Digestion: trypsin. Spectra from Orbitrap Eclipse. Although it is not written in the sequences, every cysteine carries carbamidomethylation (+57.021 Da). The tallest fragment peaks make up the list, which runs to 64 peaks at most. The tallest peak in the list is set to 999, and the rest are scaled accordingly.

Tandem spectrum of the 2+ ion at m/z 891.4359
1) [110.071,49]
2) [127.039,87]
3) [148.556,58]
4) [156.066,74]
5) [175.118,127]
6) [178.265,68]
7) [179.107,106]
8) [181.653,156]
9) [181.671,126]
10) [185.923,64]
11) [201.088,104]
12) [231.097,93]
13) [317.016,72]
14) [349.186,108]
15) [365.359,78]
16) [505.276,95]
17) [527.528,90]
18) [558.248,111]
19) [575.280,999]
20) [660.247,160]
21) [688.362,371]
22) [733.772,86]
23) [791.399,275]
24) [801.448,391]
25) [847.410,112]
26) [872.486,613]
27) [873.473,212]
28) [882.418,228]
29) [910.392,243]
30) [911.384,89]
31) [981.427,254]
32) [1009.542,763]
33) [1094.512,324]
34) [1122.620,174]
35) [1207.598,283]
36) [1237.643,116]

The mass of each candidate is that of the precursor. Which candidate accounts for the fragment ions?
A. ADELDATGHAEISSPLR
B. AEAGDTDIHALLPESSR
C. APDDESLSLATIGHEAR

B fits best. Totals of matched b and y ions: 7 for A, 17 for B and 1 for C.

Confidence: 99%
Fragment matches: 110.071 H immonium; 175.118 y1; 201.088 b2; 349.186 y3; 505.276 y9^2; 558.248 y5-NH3; 575.280 y5; 660.247 b7; 688.362 y6; 791.399 y15^2; 801.448 y7; 847.410 y16-NH3^2; 872.486 y8; 910.392 b9; 981.427 b10; 1009.542 y9; 1094.512 b11; 1122.620 y10; 1207.598 b12; 1237.643 y11